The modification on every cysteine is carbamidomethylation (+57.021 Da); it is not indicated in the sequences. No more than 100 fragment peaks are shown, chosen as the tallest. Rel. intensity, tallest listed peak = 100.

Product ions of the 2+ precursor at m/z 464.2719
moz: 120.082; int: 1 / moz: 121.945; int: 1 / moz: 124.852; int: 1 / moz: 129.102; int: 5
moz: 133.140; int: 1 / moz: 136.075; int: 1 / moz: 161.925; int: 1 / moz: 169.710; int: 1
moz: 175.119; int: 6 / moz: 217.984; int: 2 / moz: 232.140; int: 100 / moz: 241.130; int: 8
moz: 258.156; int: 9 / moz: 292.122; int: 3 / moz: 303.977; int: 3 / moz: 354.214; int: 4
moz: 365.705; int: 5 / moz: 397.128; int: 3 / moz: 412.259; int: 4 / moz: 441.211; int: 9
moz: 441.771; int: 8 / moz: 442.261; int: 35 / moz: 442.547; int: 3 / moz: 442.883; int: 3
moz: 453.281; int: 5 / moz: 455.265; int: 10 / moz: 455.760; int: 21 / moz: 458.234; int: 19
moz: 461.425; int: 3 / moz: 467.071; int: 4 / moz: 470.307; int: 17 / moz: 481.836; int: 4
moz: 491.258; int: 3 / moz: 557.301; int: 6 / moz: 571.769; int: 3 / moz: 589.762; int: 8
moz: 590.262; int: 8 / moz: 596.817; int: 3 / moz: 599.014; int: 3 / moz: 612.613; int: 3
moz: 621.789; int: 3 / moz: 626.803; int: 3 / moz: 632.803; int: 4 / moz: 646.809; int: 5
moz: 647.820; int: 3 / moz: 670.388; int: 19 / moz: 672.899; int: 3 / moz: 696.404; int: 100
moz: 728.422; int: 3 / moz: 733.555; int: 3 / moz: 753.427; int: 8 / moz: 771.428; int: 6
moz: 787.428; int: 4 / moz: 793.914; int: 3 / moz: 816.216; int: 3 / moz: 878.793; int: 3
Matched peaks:
175.119,y(1)+
232.140,y(2)+
241.130,b(2)-NH3+
258.156,b(2)+
354.214,b(3)-NH3+
441.211,y(4)-NH3+
453.281,b(4)-NH3+
455.265,p-H2O++
455.760,p-NH3++
458.234,y(4)+
470.307,b(4)+
557.301,y(5)+
670.388,y(6)+
696.404,b(6)+
753.427,b(7)+
Putative peptide: TRLVPEGR 0.98
Calculated monoisotopic mass: 926.5298 Da | Intensity explained: 67% | Cleavages seen: 5 of 7 | Measured neutral mass: 926.529 Da | Order taken from the database: T1-R2, P5-E6

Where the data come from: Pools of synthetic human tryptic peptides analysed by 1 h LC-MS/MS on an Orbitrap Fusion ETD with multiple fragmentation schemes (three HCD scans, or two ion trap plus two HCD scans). Sample conditions: run type: standard. Peptides were fragmented with HCD. Material: synthetic peptides.